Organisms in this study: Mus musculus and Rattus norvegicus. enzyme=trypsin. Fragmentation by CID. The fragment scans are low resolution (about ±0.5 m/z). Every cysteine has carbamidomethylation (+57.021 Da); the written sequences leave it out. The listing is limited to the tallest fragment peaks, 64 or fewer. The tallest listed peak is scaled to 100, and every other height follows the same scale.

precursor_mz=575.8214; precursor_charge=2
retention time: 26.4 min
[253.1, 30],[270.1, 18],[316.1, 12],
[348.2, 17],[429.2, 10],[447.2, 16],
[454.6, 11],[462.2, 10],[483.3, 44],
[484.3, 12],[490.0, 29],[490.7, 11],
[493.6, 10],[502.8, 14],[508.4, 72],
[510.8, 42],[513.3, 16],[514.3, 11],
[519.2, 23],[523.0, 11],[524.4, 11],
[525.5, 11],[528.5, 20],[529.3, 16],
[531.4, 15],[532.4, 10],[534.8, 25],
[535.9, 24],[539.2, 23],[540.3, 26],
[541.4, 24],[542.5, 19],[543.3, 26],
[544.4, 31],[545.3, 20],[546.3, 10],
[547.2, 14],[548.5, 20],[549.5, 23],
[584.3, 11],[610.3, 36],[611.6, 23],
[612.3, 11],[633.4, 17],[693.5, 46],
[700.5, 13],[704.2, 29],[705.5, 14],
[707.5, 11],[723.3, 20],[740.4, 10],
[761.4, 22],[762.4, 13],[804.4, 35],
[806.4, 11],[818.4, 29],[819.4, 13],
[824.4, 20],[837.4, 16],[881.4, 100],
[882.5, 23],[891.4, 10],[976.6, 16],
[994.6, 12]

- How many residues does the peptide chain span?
  10 amino acid residues.

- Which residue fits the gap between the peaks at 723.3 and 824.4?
  Peak-to-peak difference 101.1; matches threonine (T), residue mass 101.0.

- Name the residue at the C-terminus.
  Arginine, written R.

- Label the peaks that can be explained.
  881.4 y8; 610.3 y5; 253.1 b2-17; 818.4 b7; 882.5 y8 iso1; 723.3 y6; 824.4 y7; 270.1 b2; 976.6 b9; 447.2 y4; 819.4 b7 iso1; 316.1 y3-17; 806.4 y7-18; 429.2 y4-18

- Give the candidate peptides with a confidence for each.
  1. LRGTLYNTGR, probability 0.99

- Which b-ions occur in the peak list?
  b2, b7 and b9.

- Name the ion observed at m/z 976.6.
  m/z 976.6, ion b9, the first 9 residues (LRGTLYNTG), charge 1+.

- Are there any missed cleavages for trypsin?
  No cut occurred after R2, so the count is 1.